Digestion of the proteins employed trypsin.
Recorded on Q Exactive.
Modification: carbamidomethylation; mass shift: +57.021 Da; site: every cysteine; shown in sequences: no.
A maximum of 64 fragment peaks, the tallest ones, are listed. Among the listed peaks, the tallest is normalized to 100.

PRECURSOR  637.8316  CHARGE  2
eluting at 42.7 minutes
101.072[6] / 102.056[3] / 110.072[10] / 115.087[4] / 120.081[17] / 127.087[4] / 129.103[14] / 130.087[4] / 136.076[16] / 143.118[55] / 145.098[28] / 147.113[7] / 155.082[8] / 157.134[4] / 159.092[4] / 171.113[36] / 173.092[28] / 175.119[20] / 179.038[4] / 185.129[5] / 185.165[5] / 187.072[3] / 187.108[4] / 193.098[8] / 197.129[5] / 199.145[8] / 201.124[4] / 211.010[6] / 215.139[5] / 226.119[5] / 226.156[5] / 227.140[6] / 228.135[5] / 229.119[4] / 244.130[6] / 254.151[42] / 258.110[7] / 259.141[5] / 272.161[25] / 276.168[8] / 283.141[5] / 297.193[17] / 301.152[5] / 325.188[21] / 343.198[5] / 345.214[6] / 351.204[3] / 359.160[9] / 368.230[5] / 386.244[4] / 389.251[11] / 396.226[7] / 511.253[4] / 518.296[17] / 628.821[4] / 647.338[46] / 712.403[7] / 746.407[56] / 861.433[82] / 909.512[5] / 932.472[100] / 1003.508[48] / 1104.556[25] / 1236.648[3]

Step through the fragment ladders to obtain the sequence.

From precursor m/z 637.8316 and charge 2+, the neutral mass comes to 1273.649 Da.

Reading from the C-terminal end, the y series starts at water plus a proton (19.018):
y1 175.119: +156.101 = R
y2 276.168: +101.049 = T
y3 389.251: +113.083 = L/I
y4 518.296: +129.045 = E
y5 647.338: +129.042 = E
y6 746.407: +99.069 = V
y7 861.433: +115.026 = D
y8 932.472: +71.039 = A
y9 1003.508: +71.036 = A
y10 1104.556: +101.048 = T
Difference between MH+ and the last y ion: 170.10 = maybe A + V, or G + L/I; order not shown

The b-ion series, read from the N-terminus, with a start of 1.007 (one proton):
b2 171.113: +170.106 = maybe A + V, or G + L/I; order not shown
b3 272.161: +101.048 = T
b4 343.198: +71.037 = A

These steps get as far as [170.106 Da]TAADVEELTR, leaving the gaps open. I and L are not distinguished.

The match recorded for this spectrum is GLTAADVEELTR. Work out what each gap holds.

The gap of 170.106 is GL, calculated 170.106.
The peptide's calculated mass is 1273.651 Da.

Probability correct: 99%
Ion assignments:
- y1, 175.119
- y2, 276.168
- y3, 389.251
- y4, 518.296
- y5, 647.338
- y6, 746.407
- y7, 861.433
- y8, 932.472
- y9, 1003.508
- y10, 1104.556
- b2, 171.113
- b3, 272.161
- b4, 343.198
- y2-17, 259.141
- b3-18, 254.151
- b4-18, 325.188
- b5-18, 396.226
- b6-18, 511.253
- a2, 143.118
- int TA-28, 145.098
- int TA-18, 155.082
- int TA, 173.092
- int AD, 187.072
- int LT-18, 197.129
- int VE-28, 201.124
- int LT, 215.139
- int TAA-18, 226.119
- int VE, 229.119
- int TAA, 244.130
- int AAD, 258.110
- int TAAD, 359.160
- E immonium, 102.056